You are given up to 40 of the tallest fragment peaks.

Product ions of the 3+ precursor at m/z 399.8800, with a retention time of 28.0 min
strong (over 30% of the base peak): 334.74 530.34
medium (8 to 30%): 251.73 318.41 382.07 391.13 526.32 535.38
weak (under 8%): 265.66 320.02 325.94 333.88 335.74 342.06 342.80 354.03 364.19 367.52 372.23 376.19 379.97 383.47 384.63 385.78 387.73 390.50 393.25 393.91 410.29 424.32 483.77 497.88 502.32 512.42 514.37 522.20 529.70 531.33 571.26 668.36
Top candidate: [TMT6plex]-YM[Oxidation]QQNIR
Confidence: fair
Neutral mass: 1196.618 Da
Fragment matches: b3^2+ = 334.74; b1 = 393.25; y4 = 530.34; y4 M+1 = 531.33; b3 = 668.36

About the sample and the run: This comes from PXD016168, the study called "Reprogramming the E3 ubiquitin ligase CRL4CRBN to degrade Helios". The sample comes from Homo sapiens. Sample details: run type: fraction series; strain: Jurkat; material: cells; health: T-cell acute lymphoblastic leukemia cell line; time: 4 hours; tmt channels: vehicle (DMSO) x3, ALV1 1 µM, ALV2 1 µM; fraction: 17. Digested with trypsin. Mass spectrometer Orbitrap Fusion Lumos, fragmentation CID. Fragment tolerance: 0.5 m/z.